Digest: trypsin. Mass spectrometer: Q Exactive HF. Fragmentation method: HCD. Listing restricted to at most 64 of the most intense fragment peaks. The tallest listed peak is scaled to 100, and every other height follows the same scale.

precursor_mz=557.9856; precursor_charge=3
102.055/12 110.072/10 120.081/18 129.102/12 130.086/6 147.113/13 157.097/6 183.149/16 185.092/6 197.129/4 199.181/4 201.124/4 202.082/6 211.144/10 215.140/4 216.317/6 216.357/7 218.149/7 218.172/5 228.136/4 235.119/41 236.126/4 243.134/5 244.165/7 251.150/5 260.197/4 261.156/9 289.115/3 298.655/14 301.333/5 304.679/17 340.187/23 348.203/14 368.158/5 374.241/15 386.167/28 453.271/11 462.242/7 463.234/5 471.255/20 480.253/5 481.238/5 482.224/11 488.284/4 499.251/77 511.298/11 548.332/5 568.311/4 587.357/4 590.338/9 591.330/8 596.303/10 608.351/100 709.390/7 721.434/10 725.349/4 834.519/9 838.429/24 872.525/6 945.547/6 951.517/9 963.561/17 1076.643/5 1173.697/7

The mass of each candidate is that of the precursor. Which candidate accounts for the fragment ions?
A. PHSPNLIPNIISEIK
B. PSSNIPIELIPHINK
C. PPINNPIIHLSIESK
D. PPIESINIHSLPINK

Answer: B
Tally of matched b and y ions: 3 for A, 19 for B, 1 for C and 3 for D.

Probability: 99%
Fragment assignments: 147.113 y1, 261.156 y2, 374.241 y3, 511.298 y4, 608.351 y5, 304.679 y5++, 721.434 y6, 834.519 y7, 963.561 y8, 1076.643 y9, 1173.697 y10, 587.357 y10++, 185.092 b2, 386.167 b4, 499.251 b5, 596.303 b6, 709.390 b7, 838.429 b8, 951.517 b9, 129.102 y1-H2O, 130.086 y1-NH3, 591.330 y5-NH3, 945.547 y8-H2O, 368.158 b4-H2O, 481.238 b5-H2O, 482.224 b5-NH3, 157.097 a2, 471.255 a5, 568.311 a6, 183.149 int IP-CO, 202.082 int SN, 211.144 int IP, 215.140 int IE-CO, 228.136 int NI, 235.119 int PH, 243.134 int IE, 251.150 int HI, 289.115 int SSN, 340.187 int PIE, 348.203 int IPH, 453.271 int IPIE, 462.242 int PHIN, 102.055 immonium E, 110.072 immonium H